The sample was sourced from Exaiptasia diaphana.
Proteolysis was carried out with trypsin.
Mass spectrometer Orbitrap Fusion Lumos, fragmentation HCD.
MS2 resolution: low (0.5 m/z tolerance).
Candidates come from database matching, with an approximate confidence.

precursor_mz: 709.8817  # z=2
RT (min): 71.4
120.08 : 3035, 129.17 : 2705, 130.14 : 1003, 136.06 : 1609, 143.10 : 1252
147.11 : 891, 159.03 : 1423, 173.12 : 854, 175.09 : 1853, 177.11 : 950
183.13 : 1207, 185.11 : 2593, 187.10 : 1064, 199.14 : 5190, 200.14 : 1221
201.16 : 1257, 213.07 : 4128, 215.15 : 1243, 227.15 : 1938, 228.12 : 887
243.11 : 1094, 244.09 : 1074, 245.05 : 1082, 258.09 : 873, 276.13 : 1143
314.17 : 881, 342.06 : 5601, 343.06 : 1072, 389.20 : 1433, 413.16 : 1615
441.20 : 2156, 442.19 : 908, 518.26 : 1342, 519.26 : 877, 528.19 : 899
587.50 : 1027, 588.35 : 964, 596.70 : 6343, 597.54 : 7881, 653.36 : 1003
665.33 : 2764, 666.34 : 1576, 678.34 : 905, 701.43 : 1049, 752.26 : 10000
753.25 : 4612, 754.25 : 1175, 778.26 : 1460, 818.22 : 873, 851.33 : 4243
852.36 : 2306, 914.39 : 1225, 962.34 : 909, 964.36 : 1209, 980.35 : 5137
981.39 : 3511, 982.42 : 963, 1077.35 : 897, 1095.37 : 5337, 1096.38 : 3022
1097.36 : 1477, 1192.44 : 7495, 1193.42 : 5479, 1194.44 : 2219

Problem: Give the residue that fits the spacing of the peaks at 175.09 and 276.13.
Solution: Here the gap is 101.04, a match for threonine (T) with its residue mass of 101.05.

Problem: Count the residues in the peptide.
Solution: Length: 12 residues.

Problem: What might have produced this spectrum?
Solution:
1. LLPDEVSFEITR (almost certain)

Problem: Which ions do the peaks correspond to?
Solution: 175.09 y1+, 276.13 y2+, 389.20 y3+, 518.26 y4+, 665.33 y5+, 752.26 y6+, 851.33 y7+, 980.35 y8+, 1095.37 y9+, 1192.44 y10+, 596.70 y10++, 653.36 y11++, 227.15 b2+, 258.09 y2-H2O+, 962.34 y8-H2O+, 199.14 a2+, 120.08 imm F, 666.34 y5+ isotope, 753.25 y6+ isotope, 852.36 y7+ isotope, 981.39 y8+ isotope, 1096.38 y9+ isotope, 1193.42 y10+ isotope

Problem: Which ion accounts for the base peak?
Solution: Identity of m/z 752.26: y6+ - the last 6 residues (SFEITR), charge 1+.

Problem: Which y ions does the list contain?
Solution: y1, y2, y3, y4, y5, y6, y7, y8, y9, y10 and y11.

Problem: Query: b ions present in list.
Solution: b2.